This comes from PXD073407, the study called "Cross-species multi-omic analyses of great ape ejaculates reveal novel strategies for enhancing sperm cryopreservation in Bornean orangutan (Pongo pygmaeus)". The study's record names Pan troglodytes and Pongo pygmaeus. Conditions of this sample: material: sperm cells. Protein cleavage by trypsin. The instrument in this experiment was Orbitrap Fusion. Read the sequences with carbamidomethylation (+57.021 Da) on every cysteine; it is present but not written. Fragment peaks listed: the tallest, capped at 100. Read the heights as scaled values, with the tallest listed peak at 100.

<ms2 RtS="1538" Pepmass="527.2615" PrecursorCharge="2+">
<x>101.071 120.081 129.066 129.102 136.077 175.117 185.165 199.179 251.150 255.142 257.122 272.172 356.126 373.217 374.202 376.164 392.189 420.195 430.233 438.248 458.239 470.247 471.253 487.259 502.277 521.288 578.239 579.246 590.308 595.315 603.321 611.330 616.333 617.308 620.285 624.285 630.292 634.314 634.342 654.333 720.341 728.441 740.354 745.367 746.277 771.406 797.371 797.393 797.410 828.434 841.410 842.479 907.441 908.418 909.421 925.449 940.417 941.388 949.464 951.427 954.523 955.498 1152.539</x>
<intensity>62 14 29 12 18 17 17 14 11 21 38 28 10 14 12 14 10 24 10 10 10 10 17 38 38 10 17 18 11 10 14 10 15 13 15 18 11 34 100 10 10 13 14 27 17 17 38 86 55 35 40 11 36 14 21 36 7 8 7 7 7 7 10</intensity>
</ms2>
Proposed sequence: GAQYFNTPR
Match probability: 99%
Close rivals: n/a
PTMs: none
Chemical formula: C47H68N14O14
Calculated mass: 1052.5039 Da
Mass error: +4.3 ppm
Bond coverage: 7 of 8
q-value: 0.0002
Neutral mass: 1052.508 Da
Order not shown by the fragments: G1-A2
Marked peaks: 101.071 a2 | 120.081 immonium F | 129.066 b2 | 136.077 immonium Y | 175.117 y1 | 255.142 y2-NH3 | 257.122 b3 | 272.172 y2 | 373.217 y3 | 392.189 a4 | 420.195 b4 | 487.259 y4 | 617.308 y5-NH3 | 634.342 y5 | 797.393 y6 | 907.441 y7-H2O | 908.418 y7-NH3 | 925.449 y7